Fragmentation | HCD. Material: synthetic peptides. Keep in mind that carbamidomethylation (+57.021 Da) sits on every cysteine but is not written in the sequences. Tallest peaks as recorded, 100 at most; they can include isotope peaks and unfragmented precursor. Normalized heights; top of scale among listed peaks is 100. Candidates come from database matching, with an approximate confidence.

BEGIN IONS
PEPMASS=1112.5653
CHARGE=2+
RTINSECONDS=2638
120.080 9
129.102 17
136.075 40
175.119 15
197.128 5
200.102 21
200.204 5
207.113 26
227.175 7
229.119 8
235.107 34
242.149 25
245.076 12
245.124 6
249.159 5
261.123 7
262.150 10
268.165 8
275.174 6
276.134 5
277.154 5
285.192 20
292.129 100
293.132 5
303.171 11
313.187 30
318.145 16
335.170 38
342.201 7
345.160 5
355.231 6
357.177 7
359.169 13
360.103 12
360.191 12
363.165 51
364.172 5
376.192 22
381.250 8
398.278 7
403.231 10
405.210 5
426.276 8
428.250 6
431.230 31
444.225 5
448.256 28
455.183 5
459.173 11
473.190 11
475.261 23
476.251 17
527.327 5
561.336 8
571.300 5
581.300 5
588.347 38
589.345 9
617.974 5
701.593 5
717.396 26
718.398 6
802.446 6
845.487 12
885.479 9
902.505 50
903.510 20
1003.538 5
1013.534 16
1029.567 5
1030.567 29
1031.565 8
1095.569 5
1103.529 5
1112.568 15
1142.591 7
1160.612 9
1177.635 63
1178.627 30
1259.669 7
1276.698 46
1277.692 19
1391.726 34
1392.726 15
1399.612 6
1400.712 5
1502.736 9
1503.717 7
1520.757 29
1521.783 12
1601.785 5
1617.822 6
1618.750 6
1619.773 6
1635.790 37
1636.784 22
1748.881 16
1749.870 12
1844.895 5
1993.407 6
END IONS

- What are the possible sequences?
  YAGALLDEDVFQGKELVNSR, confident

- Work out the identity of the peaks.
  y1 (175.119); y2 (262.150); y3 (376.192); y4 (475.261); y5 (588.347); y7 (845.487); y8 (902.505); y9 (1030.567); y10 (1177.635); y11 (1276.698); y12 (1391.726); y13 (1520.757); y14 (1635.790); y15 (1748.881); b2 (235.107); b3 (292.129); b4 (363.165); b5 (476.251); y2-NH3 (245.124); y3-NH3 (359.169); y8-NH3 (885.479); y9-NH3 (1013.534); y10-NH3 (1160.612); y11-NH3 (1259.669); b4-H2O (345.160); a2 (207.113); a4 (335.170); a5 (448.256); p++ (1112.568); AGA internal (200.102); LL internal (227.175); LD internal (229.119); GAL internal (242.149); DE internal (245.076); FQ internal (276.134); AGAL internal (313.187); LLD internal (342.201); GALL internal (355.231); DED internal (360.103); GKEL internal (428.250); DEDV internal (459.173); LDED internal (473.190); Imm-F (120.080); Imm-Y (136.075); b3 13C (293.132); b4 13C (364.172); y5 13C (589.345); y8 13C (903.510); y9 13C (1031.565); y11 13C (1277.692); y12 13C (1392.726); y14 13C (1636.784)

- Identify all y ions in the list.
  y1, y2, y3, y4, y5, y7, y8, y9, y10, y11, y12, y13, y14 and y15.

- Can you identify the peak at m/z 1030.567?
  m/z 1030.567 is y9: the last 9 residues (QGKELVNSR), charge 1+.

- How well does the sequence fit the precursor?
  Calculation gives m/z 1112.5659, hence an error of -0.5 ppm.